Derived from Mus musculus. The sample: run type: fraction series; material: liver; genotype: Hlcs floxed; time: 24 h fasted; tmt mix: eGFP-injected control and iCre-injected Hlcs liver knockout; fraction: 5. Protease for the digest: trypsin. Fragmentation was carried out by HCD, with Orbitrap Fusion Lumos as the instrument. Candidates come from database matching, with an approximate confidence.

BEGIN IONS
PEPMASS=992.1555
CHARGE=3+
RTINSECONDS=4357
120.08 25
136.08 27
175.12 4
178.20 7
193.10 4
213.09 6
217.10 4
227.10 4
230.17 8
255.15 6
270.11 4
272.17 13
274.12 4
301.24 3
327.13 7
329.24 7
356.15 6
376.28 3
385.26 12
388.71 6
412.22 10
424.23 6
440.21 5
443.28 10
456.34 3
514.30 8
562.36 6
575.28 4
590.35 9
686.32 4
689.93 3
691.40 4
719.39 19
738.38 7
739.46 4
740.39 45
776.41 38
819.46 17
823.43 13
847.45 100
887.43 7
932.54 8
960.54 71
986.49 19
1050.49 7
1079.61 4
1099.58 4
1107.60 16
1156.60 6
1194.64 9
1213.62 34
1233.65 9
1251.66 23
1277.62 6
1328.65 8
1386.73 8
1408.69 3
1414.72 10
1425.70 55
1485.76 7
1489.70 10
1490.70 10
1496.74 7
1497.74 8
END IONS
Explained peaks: y1 +R 175.12, y2 +P 272.17, y3 +L 385.26, y4 +E 514.30, y6 +PE 740.39, y7 +M[Oxidation] 887.43, y8 +Y 1050.49, y11 +GGL 1277.62, y13 +PD 1489.70, b1 +[TMT6plex]-V 329.24, b2 +N 443.28, b3 +F 590.35, b4 +E 719.39, b5 +G 776.41, b6 +A 847.45, b7 +L 960.54, b8 +F 1107.60, b9 +S 1194.64, b10 +G 1251.66, b11 +Y 1414.72, b12 +A 1485.76, y2-NH3 255.15, y7-CH4SO 823.43, y8-CH4SO 986.49, y9-CH4SO 1099.58, y10-CH4SO 1156.60, y11-CH4SO 1213.62, y12-CH4SO 1328.65, y13-CH4SO 1425.70, y14-CH4SO 1496.74, b10-H2O 1233.65, a1 301.24, a3 562.36, a4 691.40, a6 819.46, a7 932.54, a8 1079.61, a11 1386.73, internal PD 213.09, internal PE 227.10, internal PDG 270.11, internal PDGG 327.13, internal PEE 356.15, internal PDGGL 440.21, immonium F 120.08, immonium Y 136.08, whole tag 230.17, y13 iso1 1490.70, y14-CH4SO iso1 1497.74
First choice: [TMT6plex]-VNFEGALFSGYAPDGGLYM[Oxidation]PEELPR - 99%
Elemental formula: C133[13C]4H201N30[15N]O41S
Monoisotopic mass: 2973.4422 Da
Cleavages seen: 20 of 24
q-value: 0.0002
Protein match: Threonine synthase-like 2 (Thnsl2, Q80W22)
Measured neutral mass: 2973.445 Da
Stretches of unproven order: P13-D14, G15-L17, P20-E21